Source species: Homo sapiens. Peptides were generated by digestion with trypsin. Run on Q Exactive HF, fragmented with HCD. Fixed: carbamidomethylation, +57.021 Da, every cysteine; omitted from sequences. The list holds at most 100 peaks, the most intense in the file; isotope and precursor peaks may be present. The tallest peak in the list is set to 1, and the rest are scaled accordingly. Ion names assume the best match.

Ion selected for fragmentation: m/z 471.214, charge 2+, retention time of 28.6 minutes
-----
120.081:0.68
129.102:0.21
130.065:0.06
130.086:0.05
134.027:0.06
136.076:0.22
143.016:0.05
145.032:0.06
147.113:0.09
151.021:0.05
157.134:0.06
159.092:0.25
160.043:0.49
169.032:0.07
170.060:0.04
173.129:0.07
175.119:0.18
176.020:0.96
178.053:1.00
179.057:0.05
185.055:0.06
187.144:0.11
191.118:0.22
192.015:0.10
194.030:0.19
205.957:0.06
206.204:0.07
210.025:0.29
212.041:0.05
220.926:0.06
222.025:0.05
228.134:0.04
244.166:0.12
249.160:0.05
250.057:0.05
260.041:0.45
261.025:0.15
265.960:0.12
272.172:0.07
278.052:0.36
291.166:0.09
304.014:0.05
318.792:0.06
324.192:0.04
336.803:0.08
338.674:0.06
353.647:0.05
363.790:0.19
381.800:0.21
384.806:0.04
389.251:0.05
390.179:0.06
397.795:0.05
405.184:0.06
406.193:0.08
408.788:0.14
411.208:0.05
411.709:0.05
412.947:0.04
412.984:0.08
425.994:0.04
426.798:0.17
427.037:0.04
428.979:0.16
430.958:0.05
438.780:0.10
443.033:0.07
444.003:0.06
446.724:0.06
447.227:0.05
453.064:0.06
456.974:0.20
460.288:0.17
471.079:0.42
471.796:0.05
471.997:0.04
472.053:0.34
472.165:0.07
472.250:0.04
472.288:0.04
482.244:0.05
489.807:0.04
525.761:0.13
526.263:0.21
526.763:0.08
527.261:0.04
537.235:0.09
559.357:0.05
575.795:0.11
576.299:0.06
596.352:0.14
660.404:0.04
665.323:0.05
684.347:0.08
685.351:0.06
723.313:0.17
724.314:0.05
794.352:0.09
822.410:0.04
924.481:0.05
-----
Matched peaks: 147.113 (y1+ +K); 291.166 (y3+ +GS); 406.193 (y4+ +D); 537.235 (y5+ +M); 723.313 (y6+ +W); 794.352 (y7+ +A); 129.102 (y1-H2O+); 130.086 (y1-NH3+); 353.647 (y6-NH3++); 191.118 (a2+); 120.081 (immonium F); 159.092 (immonium W); 724.314 (y6+ isotope)
Peptide matches: {"FAWMDGSK": "high"}
Modified residues: none
Chemical formula: C43H60N10O12S
Monoisotopic mass: 940.4113 Da
Explained intensity: 17%
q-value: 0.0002
Protein: Macrophage mannose receptor 1 (MRC1, P22897)
Location: 872-879
Taxon: Homo sapiens
Measured neutral mass: 940.413 Da